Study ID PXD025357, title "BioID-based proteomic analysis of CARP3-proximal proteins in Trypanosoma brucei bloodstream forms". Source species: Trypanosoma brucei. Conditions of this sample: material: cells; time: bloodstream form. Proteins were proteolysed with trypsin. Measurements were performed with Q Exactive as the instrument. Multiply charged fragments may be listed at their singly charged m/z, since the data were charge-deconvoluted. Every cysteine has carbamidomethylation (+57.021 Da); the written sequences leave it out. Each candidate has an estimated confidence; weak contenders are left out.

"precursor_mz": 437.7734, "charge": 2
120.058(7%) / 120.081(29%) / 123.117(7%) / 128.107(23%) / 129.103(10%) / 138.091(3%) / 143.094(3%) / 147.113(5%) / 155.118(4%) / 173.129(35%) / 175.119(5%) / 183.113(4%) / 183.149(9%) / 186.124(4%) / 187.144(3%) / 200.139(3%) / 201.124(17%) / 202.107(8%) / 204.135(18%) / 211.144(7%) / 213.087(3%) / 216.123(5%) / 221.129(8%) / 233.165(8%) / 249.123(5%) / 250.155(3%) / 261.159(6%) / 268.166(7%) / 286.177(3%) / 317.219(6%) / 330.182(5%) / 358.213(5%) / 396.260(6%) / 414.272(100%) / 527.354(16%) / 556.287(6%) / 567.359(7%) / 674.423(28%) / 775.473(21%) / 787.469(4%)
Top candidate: VTFLPLGK
Conf.: almost certain
Chemical formula: C43H71N9O10
Calculated monoisotopic mass: 873.5324 Da
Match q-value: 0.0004
Source protein: carbonic anhydrase (Tb11.01.0290, Q384J3)
Protein positions: 108-115
Measured neutral mass: 873.532 Da
Interpreted peaks: 147.113 y1, 204.135 y2, 317.219 y3, 414.272 y4, 527.354 y5, 674.423 y6, 775.473 y7, 201.124 b2, 129.103 y1-H2O, 186.124 y2-H2O, 396.260 y4-H2O, 183.113 b2-H2O, 330.182 b3-H2O, 173.129 a2, 183.149 int. LP-CO, 211.144 int. LP, 221.129 int. TF-CO, 233.165 int. FL-CO, 249.123 int. TF, 261.159 int. FL, 268.166 int. PLG, 358.213 int. FLP, 120.081 imm. F